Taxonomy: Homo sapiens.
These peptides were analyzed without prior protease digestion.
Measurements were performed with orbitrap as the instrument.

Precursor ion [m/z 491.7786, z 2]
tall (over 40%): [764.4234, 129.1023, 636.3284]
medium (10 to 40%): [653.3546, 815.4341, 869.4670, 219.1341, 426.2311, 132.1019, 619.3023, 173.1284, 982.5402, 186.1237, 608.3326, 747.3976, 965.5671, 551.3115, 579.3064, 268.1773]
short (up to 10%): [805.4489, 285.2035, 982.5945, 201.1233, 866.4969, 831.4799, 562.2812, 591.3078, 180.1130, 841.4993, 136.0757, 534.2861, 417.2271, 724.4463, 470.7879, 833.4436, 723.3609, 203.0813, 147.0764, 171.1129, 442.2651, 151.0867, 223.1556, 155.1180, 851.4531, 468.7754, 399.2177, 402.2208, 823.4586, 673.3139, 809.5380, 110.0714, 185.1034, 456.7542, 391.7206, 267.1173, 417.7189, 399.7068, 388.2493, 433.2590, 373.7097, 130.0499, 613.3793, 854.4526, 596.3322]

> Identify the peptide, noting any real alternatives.
#1 KRMYGKSL, secure

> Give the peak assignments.
y(1) at 132.1019; imm(Y) at 136.0757; int GK at 186.1237; y(2)-H2O at 201.1233; y(2) at 219.1341; b(2)-NH3 at 268.1773; b(2) at 285.2035; b(6)-H2O^2 at 373.7097; a(3) at 388.2493; b(3)-NH3 at 399.2177; b(7)-H2O^2 at 417.2271; b(7)-NH3^2 at 417.7189; b(7)^2 at 426.2311; a(4) at 551.3115; b(4)-NH3 at 562.2812; b(4) at 579.3064; a(5) at 608.3326; b(5)-NH3 at 619.3023; b(5) at 636.3284; b(6)-NH3 at 747.3976; b(6) at 764.4234; a(7) at 823.4586; b(7)-H2O at 833.4436; b(7) at 851.4531; y(7) at 854.4526

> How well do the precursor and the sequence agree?
Calculated m/z: 491.7788; error: -0.3 ppm.